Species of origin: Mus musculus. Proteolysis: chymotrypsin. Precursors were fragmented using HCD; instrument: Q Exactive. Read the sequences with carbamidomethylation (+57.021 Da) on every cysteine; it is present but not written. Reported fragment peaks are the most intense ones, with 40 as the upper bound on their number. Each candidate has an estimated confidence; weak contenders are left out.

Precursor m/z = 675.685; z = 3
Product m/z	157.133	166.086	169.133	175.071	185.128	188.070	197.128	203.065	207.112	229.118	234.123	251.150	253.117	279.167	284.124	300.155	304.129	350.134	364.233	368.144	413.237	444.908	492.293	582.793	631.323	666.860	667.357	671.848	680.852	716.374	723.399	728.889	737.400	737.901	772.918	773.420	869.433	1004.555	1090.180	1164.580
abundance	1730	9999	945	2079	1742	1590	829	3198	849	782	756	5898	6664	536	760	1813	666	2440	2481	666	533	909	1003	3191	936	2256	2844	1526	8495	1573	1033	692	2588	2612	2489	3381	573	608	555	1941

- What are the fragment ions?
  166.086 -> y1, 253.117 -> y2, 368.144 -> y3, 251.150 -> b2, 364.233 -> b3, 492.293 -> b4, 1004.555 -> b9, 1164.580 -> b10, 582.793 -> b10 2+, 631.323 -> b11 2+, 680.852 -> b12 2+, 737.400 -> b13 2+, 772.918 -> b14 2+, 350.134 -> y3-H2O, 671.848 -> b12-H2O 2+, 728.889 -> b13-NH3 2+, 157.133 -> int IA-CO, 169.133 -> int PV-CO, 175.071 -> int DS-CO, 185.128 -> int IA, 197.128 -> int PV, 203.065 -> int DS, 229.118 -> int ID, 284.124 -> int PAD, 300.155 -> int AID, 413.237 -> int IAID, 737.901 -> b13 2+ isotope, 773.420 -> b14 2+ isotope

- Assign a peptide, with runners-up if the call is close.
  LHIQKTPADCPVIAIDSF (prob. 99%)

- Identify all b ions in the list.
  b2, b3, b4, b9, b10, b11, b12, b13 and b14.

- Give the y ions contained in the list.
  y1, y2 and y3.

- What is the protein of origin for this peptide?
  Endoplasmic reticulum resident protein 44 (Erp44, Q9D1Q6), residues 309 to 326.